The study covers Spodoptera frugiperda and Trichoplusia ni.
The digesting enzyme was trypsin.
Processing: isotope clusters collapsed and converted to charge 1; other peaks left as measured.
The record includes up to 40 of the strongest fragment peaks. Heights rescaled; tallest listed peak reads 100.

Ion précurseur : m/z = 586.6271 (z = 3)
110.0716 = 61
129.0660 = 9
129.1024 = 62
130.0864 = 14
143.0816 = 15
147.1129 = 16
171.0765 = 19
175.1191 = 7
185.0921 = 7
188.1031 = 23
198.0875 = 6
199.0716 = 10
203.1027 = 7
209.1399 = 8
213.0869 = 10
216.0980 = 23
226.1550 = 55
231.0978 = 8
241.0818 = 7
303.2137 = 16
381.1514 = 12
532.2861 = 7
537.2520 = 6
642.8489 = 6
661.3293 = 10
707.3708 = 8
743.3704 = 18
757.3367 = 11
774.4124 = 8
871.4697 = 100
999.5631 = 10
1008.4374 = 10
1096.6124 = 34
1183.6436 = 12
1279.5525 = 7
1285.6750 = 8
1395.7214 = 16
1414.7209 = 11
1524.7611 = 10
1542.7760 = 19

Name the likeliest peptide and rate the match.
NTEETSPKPLENDRK
Estimated probability: 99%

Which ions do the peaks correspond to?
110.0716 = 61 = unassigned
129.0660 = 9 = unassigned
129.1024 = 62 = y1-H2O
130.0864 = 14 = y1-NH3
143.0816 = 15 = unassigned
147.1129 = 16 = y1
171.0765 = 19 = unassigned
175.1191 = 7 = unassigned
185.0921 = 7 = SP internal
188.1031 = 23 = a2
198.0875 = 6 = b2-H2O
199.0716 = 10 = b2-NH3
203.1027 = 7 = TE-CO internal
209.1399 = 8 = unassigned
213.0869 = 10 = TE-H2O internal
216.0980 = 23 = b2
226.1550 = 55 = PK internal
231.0978 = 8 = TE internal
241.0818 = 7 = unassigned
303.2137 = 16 = y2
381.1514 = 12 = unassigned
532.2861 = 7 = y4
537.2520 = 6 = unassigned
642.8489 = 6 = y11^2+
661.3293 = 10 = y5
707.3708 = 8 = y12^2+
743.3704 = 18 = unassigned
757.3367 = 11 = unassigned
774.4124 = 8 = y6
871.4697 = 100 = y7
999.5631 = 10 = y8
1008.4374 = 10 = unassigned
1096.6124 = 34 = y9
1183.6436 = 12 = y10
1279.5525 = 7 = unassigned
1285.6750 = 8 = unassigned
1395.7214 = 16 = y12-H2O
1414.7209 = 11 = unassigned
1524.7611 = 10 = y13-H2O
1542.7760 = 19 = y13

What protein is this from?
Uncharacterized protein LOC126911711 (LOC126911711, A0A9R0DZR8, Spodoptera frugiperda), residues 49 to 63.

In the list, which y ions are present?
y1, y2, y4, y5, y6, y7, y8, y9, y10, y11, y12 and y13.

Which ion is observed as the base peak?
At m/z 871.4697: y7, corresponding to the last 7 residues (PLENDRK), charge 1+.

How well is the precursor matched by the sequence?
We calculate m/z 586.6270, so the error is +0.2 ppm.